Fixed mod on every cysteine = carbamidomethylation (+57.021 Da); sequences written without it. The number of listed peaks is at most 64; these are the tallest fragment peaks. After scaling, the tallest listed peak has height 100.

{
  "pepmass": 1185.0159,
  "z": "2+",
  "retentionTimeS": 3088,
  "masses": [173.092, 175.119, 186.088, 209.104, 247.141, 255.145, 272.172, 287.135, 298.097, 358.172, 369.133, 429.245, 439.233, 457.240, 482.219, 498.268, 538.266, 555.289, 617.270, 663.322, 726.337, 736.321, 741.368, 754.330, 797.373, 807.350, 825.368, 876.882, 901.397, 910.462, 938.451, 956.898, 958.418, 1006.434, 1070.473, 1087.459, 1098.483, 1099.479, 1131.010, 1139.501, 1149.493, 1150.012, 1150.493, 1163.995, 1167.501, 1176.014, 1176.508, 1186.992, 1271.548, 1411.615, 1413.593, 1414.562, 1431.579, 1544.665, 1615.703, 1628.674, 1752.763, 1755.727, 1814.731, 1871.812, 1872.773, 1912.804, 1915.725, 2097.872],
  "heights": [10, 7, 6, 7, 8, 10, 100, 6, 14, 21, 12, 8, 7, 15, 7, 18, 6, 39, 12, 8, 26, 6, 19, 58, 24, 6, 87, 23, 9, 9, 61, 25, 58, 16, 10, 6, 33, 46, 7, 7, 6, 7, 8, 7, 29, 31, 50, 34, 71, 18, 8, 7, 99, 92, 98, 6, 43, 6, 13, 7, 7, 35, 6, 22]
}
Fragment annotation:
y1 +R: 175.119
y2 +P: 272.172
y4 +PE: 498.268
y5 +G: 555.289
y6 +W: 741.368
y7 +C: 901.397
y8 +G: 958.418
y9 +E: 1087.459
y11 +SP: 1271.548
y12 +C: 1431.579
y13 +L: 1544.665
y14 +A: 1615.703
y15 +H: 1752.763
y15++: 876.882
y16 +C: 1912.804
y16++: 956.898
y17++ +V: 1006.434
y20++ +TGQ: 1149.493
b2 +AT: 173.092
b4 +GQ: 358.172
b5 +V: 457.240
b6 +C: 617.270
b7 +H: 754.330
b8 +A: 825.368
b9 +L: 938.451
b10 +C: 1098.483
b13 +SPE: 1411.615
b15 +GC: 1628.674
b16 +W: 1814.731
b19 +GPE: 2097.872
y2-NH3: 255.145
y5-NH3: 538.266
y12-NH3: 1414.562
b5-H2O: 439.233
b7-H2O: 736.321
b8-H2O: 807.350
b11-H2O: 1167.501
a5: 429.245
a7: 726.337
a8: 797.373
a9: 910.462
precursor-H2O++: 1176.014
precursor-NH3++: 1176.508
int. GQ: 186.088
int. HA: 209.104
int. TGQ: 287.135
int. CH: 298.097
int. CHA: 369.133
int. CHAL: 482.219
Peptide call: ATGQVCHALCSPEGCWGPEPR (prob. 0.99)
Molecular formula: C98H149N31O32S3
Order not shown by the fragments: G3-Q4, S11-P12, P18-E19

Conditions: Material from Homo sapiens was analysed. Sample conditions: material: cells; genotype: EGFR S1039A; extract: EGFR immunoprecipitate; method: AP-MS, Q Exactive. Digestion was done with trypsin. Acquired with HCD fragmentation.